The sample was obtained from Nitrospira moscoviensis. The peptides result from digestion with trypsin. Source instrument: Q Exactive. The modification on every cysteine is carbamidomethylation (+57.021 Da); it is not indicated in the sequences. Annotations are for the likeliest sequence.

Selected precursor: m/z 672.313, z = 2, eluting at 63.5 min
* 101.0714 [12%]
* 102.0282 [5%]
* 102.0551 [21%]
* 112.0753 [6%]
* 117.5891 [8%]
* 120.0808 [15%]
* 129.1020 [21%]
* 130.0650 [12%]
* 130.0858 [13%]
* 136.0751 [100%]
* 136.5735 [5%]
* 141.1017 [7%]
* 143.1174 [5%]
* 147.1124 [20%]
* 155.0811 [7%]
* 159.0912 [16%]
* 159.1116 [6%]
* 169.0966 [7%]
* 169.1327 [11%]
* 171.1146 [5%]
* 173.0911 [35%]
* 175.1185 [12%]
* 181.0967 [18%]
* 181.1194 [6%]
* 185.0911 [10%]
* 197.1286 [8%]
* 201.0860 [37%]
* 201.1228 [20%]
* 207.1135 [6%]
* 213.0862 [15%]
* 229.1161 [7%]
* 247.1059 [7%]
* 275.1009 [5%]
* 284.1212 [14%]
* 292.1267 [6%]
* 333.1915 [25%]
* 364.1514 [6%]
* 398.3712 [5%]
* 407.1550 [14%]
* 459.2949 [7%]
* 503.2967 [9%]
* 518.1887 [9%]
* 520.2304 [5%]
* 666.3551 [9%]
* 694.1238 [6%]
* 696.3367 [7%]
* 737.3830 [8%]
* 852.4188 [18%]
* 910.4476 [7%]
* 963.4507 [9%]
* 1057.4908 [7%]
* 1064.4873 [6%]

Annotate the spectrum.
- 147.1124: y1
- 333.1915: y2
- 503.2967: y4
- 666.3551: y5
- 852.4188: y7
- 201.0860: b2
- 364.1514: b3
- 129.1020: y1-H2O
- 130.0858: y1-NH3
- 963.4507: y8-NH3
- 173.0911: a2
- 292.1267: internal YQ
- 407.1550: internal YQD
- 101.0714: imm. Q
- 102.0551: imm. E
- 136.0751: imm. Y
- 159.0912: imm. W

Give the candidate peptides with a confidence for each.
AEYQDAYGLWK
Estimated probability: 0.99
Other possibilities: none